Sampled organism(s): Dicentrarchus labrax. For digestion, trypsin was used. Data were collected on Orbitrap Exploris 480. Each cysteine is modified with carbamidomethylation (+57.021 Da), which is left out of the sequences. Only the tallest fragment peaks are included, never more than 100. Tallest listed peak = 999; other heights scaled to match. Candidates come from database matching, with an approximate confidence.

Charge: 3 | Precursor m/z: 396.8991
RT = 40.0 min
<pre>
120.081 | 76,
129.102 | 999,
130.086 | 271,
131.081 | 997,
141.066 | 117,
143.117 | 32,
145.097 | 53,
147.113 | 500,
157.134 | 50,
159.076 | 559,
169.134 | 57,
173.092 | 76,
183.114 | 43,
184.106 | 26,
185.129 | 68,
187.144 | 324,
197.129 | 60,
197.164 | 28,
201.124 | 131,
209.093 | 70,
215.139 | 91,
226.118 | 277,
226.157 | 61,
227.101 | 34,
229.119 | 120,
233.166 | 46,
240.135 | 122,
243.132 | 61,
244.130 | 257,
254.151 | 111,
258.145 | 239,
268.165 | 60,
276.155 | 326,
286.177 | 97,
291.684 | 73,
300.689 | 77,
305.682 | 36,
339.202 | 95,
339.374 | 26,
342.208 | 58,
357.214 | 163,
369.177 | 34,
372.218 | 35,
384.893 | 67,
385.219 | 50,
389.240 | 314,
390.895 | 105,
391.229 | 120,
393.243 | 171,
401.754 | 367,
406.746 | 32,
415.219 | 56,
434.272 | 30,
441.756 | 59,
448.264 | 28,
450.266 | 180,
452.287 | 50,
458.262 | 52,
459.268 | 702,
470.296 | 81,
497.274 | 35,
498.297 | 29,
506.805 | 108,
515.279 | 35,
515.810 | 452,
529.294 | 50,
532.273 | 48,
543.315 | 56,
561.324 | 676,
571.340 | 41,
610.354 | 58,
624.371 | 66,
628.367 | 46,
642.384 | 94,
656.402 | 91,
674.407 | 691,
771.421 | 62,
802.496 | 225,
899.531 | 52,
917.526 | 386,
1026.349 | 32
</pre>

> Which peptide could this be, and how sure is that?
GTIDKLTALEK, 99%

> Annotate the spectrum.
129.102  y1-H2O
131.081  a2
459.268  y8 2+
674.407  y6
561.324  y5
159.076  b2
147.113  y1
515.810  y9 2+
917.526  y8
401.754  y7 2+
276.155  y2
187.144  internal-TI-CO
389.240  y3
130.086  y1-NH3
244.130  internal-DK
258.145  b5 2+
802.496  y7
450.266  y8-H2O 2+
393.243  y7-NH3 2+
357.214  internal-IDK
201.124  internal-ID-CO
391.229  prec-H2O 3+ 13C
229.119  internal-ID
141.066  b2-H2O
254.151  b3-H2O
506.805  y9-H2O 2+
390.895  prec-H2O 3+
286.177  internal-LTA
215.139  internal-TI
656.402  y6-H2O
470.296  internal-IDKL
173.092  internal-TA
185.129  internal-AL
243.132  internal-LE
268.165  internal-LTA-H2O
197.129  internal-TI-H2O
610.354  b6-H2O
415.219  internal-TALE
543.315  y5-H2O
145.097  internal-TA-CO
458.262  internal-TIDK
157.134  internal-AL-CO
628.367  b6
305.682  b6-H2O 2+
515.279  b5
497.274  b5-H2O
369.177  b4-H2O
448.264  b9-H2O 2+

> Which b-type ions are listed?
b2, b5 and b6.

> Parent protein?
Lumican (A0A8C4ISM2), residues 112 to 122.

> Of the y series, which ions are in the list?
y1, y2, y3, y5, y6, y7, y8 and y9.